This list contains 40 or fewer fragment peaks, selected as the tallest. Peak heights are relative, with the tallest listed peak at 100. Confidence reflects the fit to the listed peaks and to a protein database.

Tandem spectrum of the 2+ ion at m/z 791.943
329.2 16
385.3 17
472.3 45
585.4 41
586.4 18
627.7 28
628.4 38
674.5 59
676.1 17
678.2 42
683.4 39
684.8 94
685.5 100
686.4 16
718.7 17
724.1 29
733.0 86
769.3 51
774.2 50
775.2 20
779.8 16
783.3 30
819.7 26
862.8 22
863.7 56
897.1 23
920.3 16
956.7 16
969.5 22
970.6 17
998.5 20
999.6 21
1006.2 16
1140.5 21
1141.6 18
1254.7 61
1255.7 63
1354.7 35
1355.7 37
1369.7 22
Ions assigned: 385.3 y3+, 472.3 y4+, 585.4 y5+, 969.5 y9+, 1254.7 y12+, 627.7 y12++, 684.8 y13++, 329.2 b3+, 998.5 b10+, 1354.7 b13+, 1140.5 y11-NH3+, 676.1 y13-H2O++, 783.3 precursor-H2O++, 586.4 y5+ iso1, 970.6 y9+ iso1, 1141.6 y11-NH3+ iso1, 1355.7 b13+ iso1
Potential peptides: {"TINPSTGDIVISRPL": "99%"}
Elemental formula: C69H119N19O23
Theoretical neutral mass: 1581.8726 Da
Share of listed intensity explained: 39%
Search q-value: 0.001
Protein's organism: Homo sapiens
Observed mass: 1581.871 Da
Order taken from the database: T1-I2, P4-T6, G7-V10, P14-L15

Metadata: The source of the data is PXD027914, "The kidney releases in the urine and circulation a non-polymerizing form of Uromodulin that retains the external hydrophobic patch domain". Species sampled: Homo sapiens. Sample details: method: Orbitrap Fusion Lumos, chymotrypsin digest, CID. The peptides come from proteins digested with chymotrypsin. MS2 fragmentation method: CID. MS2 resolution: low (0.5 m/z tolerance).